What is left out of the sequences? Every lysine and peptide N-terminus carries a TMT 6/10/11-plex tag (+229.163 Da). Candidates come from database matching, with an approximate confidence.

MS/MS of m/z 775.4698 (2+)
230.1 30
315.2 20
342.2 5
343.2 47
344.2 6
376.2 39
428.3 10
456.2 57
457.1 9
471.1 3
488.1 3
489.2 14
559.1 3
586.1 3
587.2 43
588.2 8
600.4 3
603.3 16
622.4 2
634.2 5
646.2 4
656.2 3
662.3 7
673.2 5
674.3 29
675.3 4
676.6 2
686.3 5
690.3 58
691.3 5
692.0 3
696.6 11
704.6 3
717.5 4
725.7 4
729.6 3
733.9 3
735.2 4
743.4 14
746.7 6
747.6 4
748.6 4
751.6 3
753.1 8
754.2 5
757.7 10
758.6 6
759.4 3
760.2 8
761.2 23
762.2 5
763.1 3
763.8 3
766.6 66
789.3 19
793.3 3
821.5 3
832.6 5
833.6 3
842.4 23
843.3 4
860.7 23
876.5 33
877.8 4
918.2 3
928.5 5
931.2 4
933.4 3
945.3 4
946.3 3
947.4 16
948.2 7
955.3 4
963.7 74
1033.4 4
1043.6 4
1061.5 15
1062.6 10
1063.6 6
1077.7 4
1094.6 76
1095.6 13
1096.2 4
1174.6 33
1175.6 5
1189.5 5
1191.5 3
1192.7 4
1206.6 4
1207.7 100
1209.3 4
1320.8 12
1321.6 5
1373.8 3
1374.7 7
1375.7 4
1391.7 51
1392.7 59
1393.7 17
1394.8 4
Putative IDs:
1) IIMSSVSNLK: 99%
Modifications: only the fixed ones | Calculated mass: 1548.9315 Da | Explained intensity: 68% | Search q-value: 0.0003 | Protein: Centrosomal protein CEP57L1 (CEP57L1, Q8IYX8) | Protein positions: 229-238
Fragment matches: a1 (315.2) | b1 (343.2) | y1 (376.2) | a2 (428.3) | b2 (456.2) | b2 isotope (457.1) | y2 (489.2) | b3 (587.2) | b3 isotope (588.2) | y3 (603.3) | b4-H2O (656.2) | b4 (674.3) | b4 isotope (675.3) | y4 (690.3) | y4 isotope (691.3) | b5-H2O (743.4) | b5 (761.2) | b5 isotope (762.2) | precursor-H2O++ (766.6) | y5 (789.3) | b6-H2O (842.4) | b6-H2O isotope (843.3) | b6 (860.7) | y6 (876.5) | b7 (947.4) | y7 (963.7) | b8-H2O (1043.6) | b8 (1061.5) | b8 isotope (1062.6) | y8 (1094.6) | y8 isotope (1095.6) | b9 (1174.6) | b9 isotope (1175.6) | y9 (1207.7)

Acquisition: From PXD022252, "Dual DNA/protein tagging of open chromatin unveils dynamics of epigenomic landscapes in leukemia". Source organism: Homo sapiens. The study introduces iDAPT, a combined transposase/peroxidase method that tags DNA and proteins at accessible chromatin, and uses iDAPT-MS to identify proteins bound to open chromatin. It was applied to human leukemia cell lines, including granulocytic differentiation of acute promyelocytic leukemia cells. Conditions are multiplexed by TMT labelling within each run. The sample: material: nuclear lysate; extract: streptavidin enrichment of biotin-tagged chromatin proteins. Digestion was done with trypsin. The measurements used LTQ Orbitrap as the mass spectrometer and CID for fragmentation. Expect fragment mass errors of up to 0.5 m/z.